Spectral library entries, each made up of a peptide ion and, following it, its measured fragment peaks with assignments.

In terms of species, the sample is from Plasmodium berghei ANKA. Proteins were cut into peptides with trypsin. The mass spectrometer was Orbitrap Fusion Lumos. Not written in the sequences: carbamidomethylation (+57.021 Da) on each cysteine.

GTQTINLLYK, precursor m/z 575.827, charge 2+
m/z 111.044 (23)
m/z 112.933 (14)
m/z 113.788 (13)
m/z 115.356 (16)
m/z 129.103 (40) (y1-18)
m/z 130.087 (22) (y1-17)
m/z 131.082 (28) (a2)
m/z 133.086 (27)
m/z 140.801 (19)
m/z 141.066 (84) (b2-18)
m/z 142.455 (23)
m/z 147.113 (49) (y1)
m/z 159.076 (27) (b2)
m/z 168.522 (22)
m/z 178.227 (65)
m/z 221.137 (20)
m/z 226.494 (18)
m/z 238.464 (23)
m/z 241.560 (23)
m/z 297.719 (23)
m/z 310.177 (100) (y2)
m/z 341.222 (29) (internal-INL)
m/z 423.262 (35) (y3)
m/z 487.788 (40) (y8-18^2)
m/z 488.289 (52)
m/z 496.638 (25)
m/z 522.421 (23)
m/z 528.792 (29)
m/z 553.302 (39)
m/z 650.392 (50) (y5)
m/z 655.345 (26)
m/z 763.475 (57) (y6)
m/z 823.879 (25)
m/z 864.522 (67) (y7)
m/z 865.523 (84)
Confidence: 99%

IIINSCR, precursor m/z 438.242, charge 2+
m/z 98.984 (6)
m/z 110.072 (2)
m/z 112.087 (2) (Imm-R-17)
m/z 120.080 (2)
m/z 123.554 (2)
m/z 129.102 (5)
m/z 131.909 (2)
m/z 175.119 (5) (y1)
m/z 178.225 (11)
m/z 193.348 (2)
m/z 199.181 (56) (a2)
m/z 204.008 (3)
m/z 205.016 (4)
m/z 212.948 (2)
m/z 218.773 (2)
m/z 220.003 (3)
m/z 222.019 (13)
m/z 227.176 (14) (b2)
m/z 248.035 (15)
m/z 249.042 (6)
m/z 277.131 (2)
m/z 278.165 (3)
m/z 312.877 (3)
m/z 325.812 (2)
m/z 350.067 (4)
m/z 363.790 (3)
m/z 365.089 (4)
m/z 384.807 (4)
m/z 394.093 (6)
m/z 395.101 (14)
m/z 405.156 (2) (y3-17)
m/z 422.182 (9) (y3)
m/z 423.819 (3)
m/z 425.883 (2)
m/z 519.199 (6) (y4-17)
m/z 536.226 (29) (y4)
m/z 632.284 (6) (y5-17)
m/z 649.310 (100) (y5)
m/z 762.394 (18) (y6)
m/z 855.612 (3)
Confidence: 99%

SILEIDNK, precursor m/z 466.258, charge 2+
m/z 110.071 (4)
m/z 120.081 (13)
m/z 128.107 (3)
m/z 129.066 (2)
m/z 129.103 (11) (y1-18)
m/z 130.087 (2) (y1-17)
m/z 136.076 (3)
m/z 147.113 (4) (y1)
m/z 173.129 (100) (a2)
m/z 178.227 (4)
m/z 187.145 (2)
m/z 201.124 (27) (b2)
m/z 215.140 (9) (internal-LE-28)
m/z 226.107 (2)
m/z 226.120 (3)
m/z 229.118 (3) (internal-ID)
m/z 243.135 (13) (internal-LE)
m/z 244.130 (4) (y2-17)
m/z 255.146 (2)
m/z 261.157 (20) (y2)
m/z 267.150 (2)
m/z 314.209 (2) (b3)
m/z 336.985 (2)
m/z 356.220 (3) (internal-ILE)
m/z 359.159 (3) (y3-17)
m/z 363.973 (2)
m/z 376.185 (12) (y3)
m/z 448.270 (2)
m/z 484.290 (3)
m/z 489.271 (19) (y4)
m/z 600.302 (5) (y5-18)
m/z 604.324 (5)
m/z 618.314 (18) (y5)
m/z 637.332 (2)
m/z 714.373 (3) (y6-17)
m/z 718.384 (2)
m/z 731.398 (42) (y6)
m/z 773.396 (3)
m/z 831.469 (3)
m/z 927.727 (2)
Confidence: 99%